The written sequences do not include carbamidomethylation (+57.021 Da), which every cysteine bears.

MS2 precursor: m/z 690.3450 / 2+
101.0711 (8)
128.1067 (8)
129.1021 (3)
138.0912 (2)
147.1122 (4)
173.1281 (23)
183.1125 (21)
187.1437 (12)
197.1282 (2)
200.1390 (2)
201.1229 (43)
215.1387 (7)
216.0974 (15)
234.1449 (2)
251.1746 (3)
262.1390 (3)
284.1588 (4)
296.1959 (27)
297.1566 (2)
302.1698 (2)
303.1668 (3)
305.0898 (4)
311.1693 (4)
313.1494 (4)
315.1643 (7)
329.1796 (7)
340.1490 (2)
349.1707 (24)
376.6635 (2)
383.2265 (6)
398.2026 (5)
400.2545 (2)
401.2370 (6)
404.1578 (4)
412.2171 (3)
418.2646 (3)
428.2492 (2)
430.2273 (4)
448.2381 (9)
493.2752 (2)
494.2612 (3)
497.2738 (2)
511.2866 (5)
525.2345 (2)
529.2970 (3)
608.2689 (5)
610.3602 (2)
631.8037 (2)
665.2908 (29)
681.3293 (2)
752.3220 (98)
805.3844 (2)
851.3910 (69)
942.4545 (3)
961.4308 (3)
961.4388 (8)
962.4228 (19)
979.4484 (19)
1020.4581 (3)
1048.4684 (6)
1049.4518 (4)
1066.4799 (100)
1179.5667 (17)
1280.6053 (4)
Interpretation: VTISQVSGCVSS(fo)K - 0.50; alternatively VTISQVSGCVS(fo)SK - 0.40
Localization is not certain.
Annotated peaks (best match): imm. Q at 101.0711, y1-H2O at 129.1021, y1 at 147.1122, a2 at 173.1281, b2-H2O at 183.1125, internal-TI-CO at 187.1437, internal-TI-H2O at 197.1282, b2 at 201.1229, internal-TI at 215.1387, internal-SQ at 216.0974, y2 at 262.1390, internal-TIS-H2O at 284.1588, b3-H2O at 296.1959, internal-SQV-H2O at 297.1566, internal-TIS at 302.1698, internal-SGC at 305.0898, internal-ISQ-H2O at 311.1693, internal-SQV at 315.1643, internal-ISQ at 329.1796, y3 at 349.1707, y7^2+ at 376.6635, b4-H2O at 383.2265, b4 at 401.2370, internal-VSGC at 404.1578, internal-ISQV at 428.2492, y4-H2O at 430.2273, y4 at 448.2381, b5-H2O at 511.2866, y10-NH3^2+ at 525.2345, b5 at 529.2970, y5 at 608.2689, b6-H2O at 610.3602, y12-H2O^2+ at 631.8037, y6 at 665.2908, y7 at 752.3220, y8 at 851.3910, y9-H2O at 961.4388, y9-NH3 at 962.4228, y9 at 979.4484, y10-H2O at 1048.4684, y10-NH3 at 1049.4518, y10 at 1066.4799, y11 at 1179.5667, y12 at 1280.6053

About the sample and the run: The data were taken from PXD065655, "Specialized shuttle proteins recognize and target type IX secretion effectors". Organism(s): Flavobacterium johnsoniae. The sample: strain: CJ1827 (streptomycin-resistant derivative of ATCC 17061); material: cell lysate; medium: Casitone Yeast Extract (CYE); extract: anti-GFP co-immunoprecipitation after DSSO cross-linking. Enzymatic digestion was performed using trypsin. Instrument | Q Exactive Plus. The software merged each recognised isotope cluster into one peak at charge 1.